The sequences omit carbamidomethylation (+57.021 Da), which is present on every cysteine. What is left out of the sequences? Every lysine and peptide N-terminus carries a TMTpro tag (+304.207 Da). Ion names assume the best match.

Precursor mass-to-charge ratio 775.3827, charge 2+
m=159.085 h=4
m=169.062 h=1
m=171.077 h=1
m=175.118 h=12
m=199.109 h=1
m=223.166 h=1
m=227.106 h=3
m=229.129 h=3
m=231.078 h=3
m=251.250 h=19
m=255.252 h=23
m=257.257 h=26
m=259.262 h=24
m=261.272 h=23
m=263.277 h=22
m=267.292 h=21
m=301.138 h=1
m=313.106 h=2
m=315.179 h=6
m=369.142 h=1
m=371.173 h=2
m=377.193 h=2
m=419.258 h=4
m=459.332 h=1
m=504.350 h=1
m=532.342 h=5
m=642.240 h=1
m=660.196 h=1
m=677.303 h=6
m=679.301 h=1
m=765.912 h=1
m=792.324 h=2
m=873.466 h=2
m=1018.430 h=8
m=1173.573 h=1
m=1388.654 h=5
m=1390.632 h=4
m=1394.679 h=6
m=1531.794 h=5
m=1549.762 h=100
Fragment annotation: 175.118 [y1 +R], 377.193 [y3 +MA], 677.303 [y6 +NAD], 792.324 [y7 +D], 1018.430 [y9 +PE], 419.258 [b1 +N], 532.342 [b2 +I], 873.466 [b5 +PED], 1173.573 [b8 +NAD], 229.129 [y2-NH3], 504.350 [a2], 1549.762 [parent]
Proposed sequence: NIPEDNADMAR, probability 90%
PTMs: only the fixed ones | Monoisotopic mass: 1548.7527 Da | Bond coverage: 6 of 10 | Protein match: Bifunctional purine biosynthesis protein ATIC (Atic, G3I1V4) | Observed mass: 1548.751 Da | Residues whose order the peaks leave open: P3-E4, N6-D8, M9-A10

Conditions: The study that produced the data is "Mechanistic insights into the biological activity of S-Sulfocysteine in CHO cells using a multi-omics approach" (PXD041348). Sample species: Cricetulus griseus. Recorded for this sample: run type: fraction series; strain: CHO-K1 GS; material: cells; extract: tryptic peptides, high pH reversed-phase fraction; fraction: fraction 1. The digesting enzyme was trypsin. MS/MS acquired on timsTOF Pro.